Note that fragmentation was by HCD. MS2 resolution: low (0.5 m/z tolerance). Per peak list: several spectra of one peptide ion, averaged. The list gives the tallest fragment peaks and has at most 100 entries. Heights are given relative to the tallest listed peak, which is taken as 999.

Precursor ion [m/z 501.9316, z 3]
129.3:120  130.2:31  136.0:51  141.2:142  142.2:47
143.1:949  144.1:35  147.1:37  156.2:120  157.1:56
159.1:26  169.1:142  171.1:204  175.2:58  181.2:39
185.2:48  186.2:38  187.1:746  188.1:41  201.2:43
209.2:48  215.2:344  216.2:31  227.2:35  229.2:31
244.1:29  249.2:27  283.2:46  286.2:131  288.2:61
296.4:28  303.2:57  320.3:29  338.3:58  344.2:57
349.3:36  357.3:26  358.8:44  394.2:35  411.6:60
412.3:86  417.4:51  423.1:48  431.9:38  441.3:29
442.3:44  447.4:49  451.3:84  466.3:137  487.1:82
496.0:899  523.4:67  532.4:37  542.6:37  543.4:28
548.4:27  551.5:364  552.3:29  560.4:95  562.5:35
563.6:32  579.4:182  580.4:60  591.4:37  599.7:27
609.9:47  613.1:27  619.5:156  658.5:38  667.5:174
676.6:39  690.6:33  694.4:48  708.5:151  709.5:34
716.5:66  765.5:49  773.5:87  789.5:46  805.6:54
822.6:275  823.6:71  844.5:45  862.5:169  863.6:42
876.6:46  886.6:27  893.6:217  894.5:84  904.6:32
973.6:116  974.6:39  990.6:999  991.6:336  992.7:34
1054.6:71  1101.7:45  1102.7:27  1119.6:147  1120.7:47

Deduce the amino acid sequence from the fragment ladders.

The precursor, m/z 501.9316 with charge state 3+, has neutral mass 1502.773 Da.

Reading the y ions from the C-terminus, with water plus a proton (19.018) as the start:
y1 147.1: +128.1 = K/Q
y2 303.2: +156.1 = R
y3 466.3: +163.1 = Y
y4 579.4: +113.1 = L/I
y5 708.5: +129.1 = E
y6 822.6: +114.1 = N
y7 893.6: +71.0 = A
y8 990.6: +97.0 = P
y9 1119.6: +129.0 = E
Subtract the last y ion from the whole peptide (MH+): 384.2 = an open gap

b ions read from the N-terminal end; the starting point is a proton (1.007):
b2 171.1: +170.1 = tentatively A + V, or G + L/I, order unknown
b3 286.2: +115.1 = D

From b 286.2, y 1119.6 and the neutral mass: 99.0 = V

These singly charged ions give only part of the sequence: [170.1]DVEPANELYR(K/Q). Any L could be I.

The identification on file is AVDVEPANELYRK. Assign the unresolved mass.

The gap of 170.1 is AV, calculated 170.106.
Total: 1502.773 Da calculated, 1502.773 Da from the precursor.

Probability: 0.99
Peak annotations: 143.1 -> a2; 147.1 -> y1; 171.1 -> b2; 286.2 -> b3; 303.2 -> y2; 447.4 -> y7++; 466.3 -> y3; 551.5 -> y9-H2O++; 560.4 -> y9++; 579.4 -> y4; 580.4 -> y4 isotope; 609.9 -> y10++; 667.5 -> y11++; 708.5 -> y5; 709.5 -> y5 isotope; 822.6 -> y6; 823.6 -> y6 isotope; 893.6 -> y7; 894.5 -> y7 isotope; 973.6 -> y8-NH3; 974.6 -> y8-NH3 isotope; 990.6 -> y8; 991.6 -> y8 isotope; 1119.6 -> y9; 1120.7 -> y9 isotope